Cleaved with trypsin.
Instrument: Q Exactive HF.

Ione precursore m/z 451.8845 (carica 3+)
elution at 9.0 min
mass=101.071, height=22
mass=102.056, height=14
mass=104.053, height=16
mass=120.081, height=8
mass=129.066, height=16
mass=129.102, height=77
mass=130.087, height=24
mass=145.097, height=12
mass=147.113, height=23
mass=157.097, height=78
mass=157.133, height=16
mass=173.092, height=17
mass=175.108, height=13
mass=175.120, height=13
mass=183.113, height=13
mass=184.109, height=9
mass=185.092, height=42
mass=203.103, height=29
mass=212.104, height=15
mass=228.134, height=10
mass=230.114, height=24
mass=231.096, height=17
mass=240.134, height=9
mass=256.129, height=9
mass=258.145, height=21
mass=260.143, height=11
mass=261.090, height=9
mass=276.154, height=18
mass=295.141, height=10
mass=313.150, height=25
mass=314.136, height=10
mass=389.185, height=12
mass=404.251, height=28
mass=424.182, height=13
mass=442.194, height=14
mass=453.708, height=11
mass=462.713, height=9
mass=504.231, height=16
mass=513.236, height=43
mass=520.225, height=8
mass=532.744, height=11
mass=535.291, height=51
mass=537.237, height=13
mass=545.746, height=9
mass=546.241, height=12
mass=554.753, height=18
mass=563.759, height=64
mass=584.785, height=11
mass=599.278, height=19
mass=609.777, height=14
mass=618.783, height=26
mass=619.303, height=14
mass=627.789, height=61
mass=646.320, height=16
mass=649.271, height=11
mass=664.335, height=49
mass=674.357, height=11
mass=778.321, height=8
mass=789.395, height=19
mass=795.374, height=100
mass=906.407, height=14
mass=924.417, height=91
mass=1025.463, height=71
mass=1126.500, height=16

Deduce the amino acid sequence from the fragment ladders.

The precursor ion at m/z 451.8845 carries charge 3+, so its neutral mass is 1352.632 Da.

y ions in order from the C-terminus, measured from water plus a proton (19.018):
y1 147.113: +128.095 = K
y2 276.154: +129.041 = E
y3 404.251: +128.097 = K
y4 535.291: +131.040 = M
y5 664.335: +129.044 = E
y6 795.374: +131.039 = M
y7 924.417: +129.043 = E
y8 1025.463: +101.046 = T
MH+ exceeds the last y ion by 328.18, corresponding to unidentified residues

b series, N-terminal residue first, counted from a proton (1.007):
b 157.097: +156.090 = maybe R, or G + V; order not shown
b 228.134: +71.037 = A

From b 228.134, y 1025.463 and the neutral mass: 101.05 = T

Putting the steps together: {156.090}ATTEMEMKEK. This is not a full sequence.

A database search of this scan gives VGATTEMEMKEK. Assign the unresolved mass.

156.090 = VG (calculated 156.090)
The whole peptide comes to 1352.632 Da, against 1352.632 measured.

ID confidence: near certain, 99%
Peak identities: 147.113 is y1 | 276.154 is y2 | 404.251 is y3 | 535.291 is y4 | 664.335 is y5 | 795.374 is y6 | 924.417 is y7 | 462.713 is y7^2+ | 1025.463 is y8 | 513.236 is y8^2+ | 563.759 is y9^2+ | 599.278 is y10^2+ | 627.789 is y11^2+ | 157.097 is b2 | 228.134 is b3 | 130.087 is y1-NH3 | 258.145 is y2-H2O | 646.320 is y5-H2O | 389.185 is y6-H2O^2+ | 906.407 is y7-H2O | 453.708 is y7-H2O^2+ | 504.231 is y8-H2O^2+ | 554.753 is y9-H2O^2+ | 618.783 is y11-H2O^2+ | 129.102 is a2 | 101.071 is int. GA-CO | 129.066 is int. GA | 145.097 is int. AT-CO | 173.092 is int. AT | 175.108 is int. TT-CO | 185.092 is int. TT-H2O | 203.103 is int. TT | 212.104 is int. GAT-H2O | 230.114 is int. GAT | 231.096 is int. TE | 260.143 is int. MK | 261.090 is int. EM | 520.225 is int. MEMK | 102.056 is E immonium | 104.053 is M immonium